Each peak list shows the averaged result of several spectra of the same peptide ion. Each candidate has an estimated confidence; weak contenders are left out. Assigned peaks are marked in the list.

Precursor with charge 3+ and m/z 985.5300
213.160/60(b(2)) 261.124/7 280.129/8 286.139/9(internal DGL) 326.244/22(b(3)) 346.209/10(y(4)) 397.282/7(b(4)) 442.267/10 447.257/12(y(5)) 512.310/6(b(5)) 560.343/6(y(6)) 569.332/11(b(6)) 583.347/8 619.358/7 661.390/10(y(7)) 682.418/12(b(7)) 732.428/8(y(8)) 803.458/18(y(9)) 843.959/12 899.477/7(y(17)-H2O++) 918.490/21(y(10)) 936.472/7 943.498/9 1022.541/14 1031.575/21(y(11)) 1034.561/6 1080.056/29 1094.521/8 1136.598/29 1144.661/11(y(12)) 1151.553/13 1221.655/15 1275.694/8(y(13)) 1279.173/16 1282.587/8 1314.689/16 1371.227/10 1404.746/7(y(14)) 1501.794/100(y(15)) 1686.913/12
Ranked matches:
  LVLADGLIDASAQK(+58.01)PEMIIDAATLTGAAK, 99%
Theoretical neutral mass: 2953.5682 Da
Share of listed intensity explained: 60%
Bond coverage: 18 of 28
Source protein: Peptidase B (pepB, P37095)
Location: 282-310
Species: Escherichia coli
Order not shown by the fragments: L1-V2, I8-K14, G26-K29

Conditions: Sample: Escherichia coli. The method of fragmentation was HCD.